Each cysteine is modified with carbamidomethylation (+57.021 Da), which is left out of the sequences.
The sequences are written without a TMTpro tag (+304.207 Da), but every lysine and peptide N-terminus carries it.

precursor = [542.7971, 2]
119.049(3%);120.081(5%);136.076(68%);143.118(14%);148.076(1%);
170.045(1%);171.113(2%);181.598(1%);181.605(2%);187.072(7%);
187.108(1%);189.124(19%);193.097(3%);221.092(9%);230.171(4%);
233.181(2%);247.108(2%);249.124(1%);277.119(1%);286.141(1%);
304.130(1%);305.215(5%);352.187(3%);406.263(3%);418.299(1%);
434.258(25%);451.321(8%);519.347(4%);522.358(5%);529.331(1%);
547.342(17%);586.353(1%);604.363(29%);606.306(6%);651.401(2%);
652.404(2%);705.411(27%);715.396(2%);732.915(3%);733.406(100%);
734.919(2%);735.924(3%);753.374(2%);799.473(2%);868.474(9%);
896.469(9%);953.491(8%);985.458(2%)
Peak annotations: 189.124 y2 +GL, 352.187 y3 +Y, 434.258 b1 +E, 547.342 b2 +L, 604.363 b3 +G, 733.406 b4 +E, 896.469 b5 +Y, 953.491 b6 +G, 171.113 y2-H2O, 529.331 b2-H2O, 586.353 b3-H2O, 715.396 b4-H2O, 406.263 a1, 519.347 a2, 705.411 a4, 868.474 a5, 187.072 int. GE, 193.097 int. YG-CO, 221.092 int. YG, 136.076 imm Y, 305.215 whole tag
Rank 1: ELGEYGL
Match confidence: 0.99
PTMs: only the fixed ones | Monoisotopic mass: 1083.5773 Da | Error: +2.2 ppm | Bonds covered: 6 of 6 | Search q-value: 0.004 | Taxon: Mus musculus | Precursor neutral mass: 1083.580 Da | Residues the ladder does not order: none

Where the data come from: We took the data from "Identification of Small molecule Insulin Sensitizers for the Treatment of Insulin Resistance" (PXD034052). The analysed material came from Mus musculus. Sample details: multiplex: pooled TMTpro-16plex channels of mixed experimental conditions. Protein cleavage by trypsin. The peptide ions were fragmented by HCD; the mass spectrometer was Orbitrap Eclipse.